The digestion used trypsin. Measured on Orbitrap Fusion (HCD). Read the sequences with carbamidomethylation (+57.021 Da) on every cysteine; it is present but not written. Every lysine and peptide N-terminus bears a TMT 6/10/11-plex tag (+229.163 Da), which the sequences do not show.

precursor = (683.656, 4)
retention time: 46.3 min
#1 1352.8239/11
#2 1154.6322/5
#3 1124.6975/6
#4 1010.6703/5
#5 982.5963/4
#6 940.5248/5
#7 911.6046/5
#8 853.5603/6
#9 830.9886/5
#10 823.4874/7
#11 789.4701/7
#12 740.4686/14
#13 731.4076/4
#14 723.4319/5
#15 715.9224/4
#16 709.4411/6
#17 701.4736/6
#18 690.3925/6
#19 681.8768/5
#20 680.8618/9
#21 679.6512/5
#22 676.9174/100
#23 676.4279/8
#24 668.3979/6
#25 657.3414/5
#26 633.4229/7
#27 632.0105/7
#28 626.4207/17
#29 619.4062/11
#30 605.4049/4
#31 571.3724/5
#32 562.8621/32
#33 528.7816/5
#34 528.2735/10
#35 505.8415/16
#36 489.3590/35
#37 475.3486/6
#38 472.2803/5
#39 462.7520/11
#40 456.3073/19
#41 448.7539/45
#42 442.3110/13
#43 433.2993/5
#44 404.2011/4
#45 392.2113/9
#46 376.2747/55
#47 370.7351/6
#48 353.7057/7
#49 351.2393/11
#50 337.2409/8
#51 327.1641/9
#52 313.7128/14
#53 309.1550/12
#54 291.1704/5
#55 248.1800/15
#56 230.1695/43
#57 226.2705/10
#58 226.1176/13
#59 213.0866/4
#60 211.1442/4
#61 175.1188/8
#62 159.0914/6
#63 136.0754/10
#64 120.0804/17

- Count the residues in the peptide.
  18 residues.

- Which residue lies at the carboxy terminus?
  K, lysine.

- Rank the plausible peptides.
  {"NKPIVNIDPQTAELNHLK": 0.99}

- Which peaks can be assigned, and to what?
  211.1442 [PI internal] | 213.0866 [DP internal] | 226.1176 [PQ internal] | 230.1695 [whole tag] | 309.1550 [PQT-H2O internal] | 313.7128 [y(3)++] | 327.1641 [PQT internal] | 351.2393 [b(2)++] | 370.7351 [y(4)++] | 376.2747 [y(1)+] | 456.3073 [b(4)++] | 489.3590 [y(2)+] | 505.8415 [b(5)++] | 562.8621 [b(6)++] | 619.4062 [b(7)++] | 626.4207 [y(3)+] | 668.3979 [b(8)-NH3++] | 676.9174 [b(8)++] | 681.8768 [y(10)-NH3++] | 690.3925 [y(10)++] | 701.4736 [b(2)+] | 723.4319 [y(4)-NH3+] | 740.4686 [y(4)+] | 789.4701 [b(10)++] | 830.9886 [b(11)-H2O++] | 853.5603 [y(5)+] | 911.6046 [b(4)+] | 982.5963 [y(6)+] | 1010.6703 [b(5)+] | 1124.6975 [b(6)+] | 1352.8239 [b(8)+]

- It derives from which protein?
  Chromosome-associated kinesin KIF4A (KIF4A, O95239), residues 338 to 355.

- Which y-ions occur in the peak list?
  y1, y2, y3, y4, y5, y6 and y10.

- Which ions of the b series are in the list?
  b2, b4, b5, b6, b7, b8 and b10.

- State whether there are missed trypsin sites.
  Missed cleavages: none.